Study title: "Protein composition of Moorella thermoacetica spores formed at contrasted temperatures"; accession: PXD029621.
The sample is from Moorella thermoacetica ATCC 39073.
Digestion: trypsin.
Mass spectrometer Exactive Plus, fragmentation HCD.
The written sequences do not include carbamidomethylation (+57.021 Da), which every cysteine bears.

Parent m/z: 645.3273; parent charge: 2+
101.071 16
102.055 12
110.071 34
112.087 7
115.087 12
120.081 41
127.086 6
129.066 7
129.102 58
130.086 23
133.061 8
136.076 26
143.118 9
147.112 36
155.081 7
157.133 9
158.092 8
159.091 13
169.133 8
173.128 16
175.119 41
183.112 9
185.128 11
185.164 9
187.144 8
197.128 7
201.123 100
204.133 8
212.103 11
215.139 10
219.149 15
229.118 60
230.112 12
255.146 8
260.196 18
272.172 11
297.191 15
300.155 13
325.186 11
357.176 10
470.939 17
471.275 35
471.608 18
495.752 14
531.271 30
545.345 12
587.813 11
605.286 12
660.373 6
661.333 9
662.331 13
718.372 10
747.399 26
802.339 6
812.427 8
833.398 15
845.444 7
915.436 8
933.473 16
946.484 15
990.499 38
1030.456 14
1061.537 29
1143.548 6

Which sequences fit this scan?
DLAGWSDREIK, probability 99%

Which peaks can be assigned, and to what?
102.055  E immonium
112.087  R-NH3 immonium
129.102  y1-H2O
130.086  y1-NH3
147.112  y1
157.133  int(LA-CO)
159.091  W immonium
185.128  int(LA)
201.123  a2
229.118  b2
260.196  y2
300.155  b3
357.176  b4
495.752  y8++
531.271  y9++
545.345  y4
587.813  y10++
747.399  y6
933.473  y7
990.499  y8
1030.456  b9
1061.537  y9
1143.548  b10
Looks chimeric with: AGTIIDIGGQDTK (2+, m/z 644.84): b2 129.066, b3 230.112, y6 605.286, y7 718.372, y8 833.398, y9 946.484